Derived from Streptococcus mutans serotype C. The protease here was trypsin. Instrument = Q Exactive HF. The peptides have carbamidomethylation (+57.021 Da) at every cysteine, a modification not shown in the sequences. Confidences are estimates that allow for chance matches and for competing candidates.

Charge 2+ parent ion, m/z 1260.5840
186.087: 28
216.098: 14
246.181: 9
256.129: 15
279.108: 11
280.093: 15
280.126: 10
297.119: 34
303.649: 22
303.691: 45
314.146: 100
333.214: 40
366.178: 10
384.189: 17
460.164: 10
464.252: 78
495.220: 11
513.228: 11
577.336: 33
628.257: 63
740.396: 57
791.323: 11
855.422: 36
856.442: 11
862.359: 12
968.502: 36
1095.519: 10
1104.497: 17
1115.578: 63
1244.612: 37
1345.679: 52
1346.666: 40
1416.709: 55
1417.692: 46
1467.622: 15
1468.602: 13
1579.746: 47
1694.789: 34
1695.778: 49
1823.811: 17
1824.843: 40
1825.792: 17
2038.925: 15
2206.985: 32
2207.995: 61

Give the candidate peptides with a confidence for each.
NAQPASQEDYATEFLDYIMSVK (99%)

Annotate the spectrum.
- 186.087: b2
- 216.098: internal SQ
- 246.181: y2
- 256.129: internal PAS
- 297.119: b3-17
- 314.146: b3
- 333.214: y3
- 384.189: internal QPAS
- 460.164: internal SQED
- 464.252: y4
- 513.228: internal PASQE
- 577.336: y5
- 628.257: internal PASQED
- 740.396: y6
- 855.422: y7
- 968.502: y8
- 1095.519: y19-17^2+
- 1115.578: y9
- 1244.612: y10
- 1345.679: y11
- 1416.709: y12
- 1579.746: y13
- 1694.789: y14
- 1695.778: y14 iso1
- 1823.811: y15
- 2038.925: y17
- 2206.985: y19
- 2207.995: y19 iso1

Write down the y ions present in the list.
y2, y3, y4, y5, y6, y7, y8, y9, y10, y11, y12, y13, y14, y15, y17 and y19.

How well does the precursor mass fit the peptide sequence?
Using the theoretical m/z of 1260.5836, one obtains an error of +0.3 ppm.